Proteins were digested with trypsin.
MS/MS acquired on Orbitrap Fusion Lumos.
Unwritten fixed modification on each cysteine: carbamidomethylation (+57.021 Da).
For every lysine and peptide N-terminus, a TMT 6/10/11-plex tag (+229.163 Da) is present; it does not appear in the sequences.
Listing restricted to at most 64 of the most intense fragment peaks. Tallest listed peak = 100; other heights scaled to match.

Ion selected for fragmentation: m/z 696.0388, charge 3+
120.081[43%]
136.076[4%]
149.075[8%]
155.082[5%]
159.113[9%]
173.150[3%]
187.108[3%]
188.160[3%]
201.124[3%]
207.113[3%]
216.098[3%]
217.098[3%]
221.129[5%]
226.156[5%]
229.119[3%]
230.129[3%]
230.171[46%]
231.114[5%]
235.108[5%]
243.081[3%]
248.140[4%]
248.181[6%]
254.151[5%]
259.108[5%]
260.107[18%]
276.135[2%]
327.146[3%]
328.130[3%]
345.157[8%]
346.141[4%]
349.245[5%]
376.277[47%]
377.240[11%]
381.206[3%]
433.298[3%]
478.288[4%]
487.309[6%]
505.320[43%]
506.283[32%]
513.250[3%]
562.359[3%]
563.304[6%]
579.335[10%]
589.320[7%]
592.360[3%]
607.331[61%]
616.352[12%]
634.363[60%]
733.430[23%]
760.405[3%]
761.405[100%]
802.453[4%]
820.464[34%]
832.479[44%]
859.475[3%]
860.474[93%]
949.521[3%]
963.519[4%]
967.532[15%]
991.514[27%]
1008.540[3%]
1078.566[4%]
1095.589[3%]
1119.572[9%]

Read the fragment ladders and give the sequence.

For precursor m/z 696.0388 and charge 3+: neutral mass 2085.095 Da.

y series from the C-terminal end, starting value H2O + H+ (19.018):
y1 376.277: +357.259 = K(+229.16)
y2 505.320: +129.043 = E
y3 634.363: +129.043 = E
y4 733.430: +99.067 = V
y5 820.464: +87.034 = S
y6 967.532: +147.068 = F
y7 1095.589: +128.057 = Q
Subtract the last y ion from the whole peptide (MH+): 990.51 = an unresolved gap

b series | from N-terminus | start H+ (1.007):
b1 377.240: +376.233 = F with the terminal +229.16
b2 506.283: +129.043 = E
b3 607.331: +101.048 = T
b5 761.405: +154.074 = a mass that would fit G + P
b6 860.474: +99.069 = V
b7 991.514: +131.040 = M
b8 1119.572: +128.058 = Q

Sequence with mass gaps: FET[154.074 Da]VMQFSVEEK.

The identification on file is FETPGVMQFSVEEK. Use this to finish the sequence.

- PG: calculated 154.074, observed 154.074
Total: 2085.086 Da calculated, 2085.095 Da from the precursor.

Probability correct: 0.99
Explained peaks:
ion	m/z
immonium F	120.081
int(PG)	155.082
int(SV-CO)	159.113
int(SV)	187.108
int(VE-CO)	201.124
int(FS-CO)	207.113
int(FS-H2O)	217.098
int(VE)	229.119
cleaved tag	230.171
int(FS)	235.108
int(QF-CO)	248.140
int(PGV)	254.151
int(MQ)	260.107
int(QF)	276.135
a1	349.245
y1	376.277
b1	377.240
a2	478.288
y2-H2O	487.309
y2	505.320
b2	506.283
int(PGVMQ)	513.250
a3	579.335
b3-H2O	589.320
b3	607.331
y3-H2O	616.352
y3	634.363
y4	733.430
b5	761.405
y5-H2O	802.453
y5	820.464
a6	832.479
b6	860.474
y6-H2O	949.521
a7	963.519
y6	967.532
b7	991.514
y7-NH3	1078.566
y7	1095.589
b8	1119.572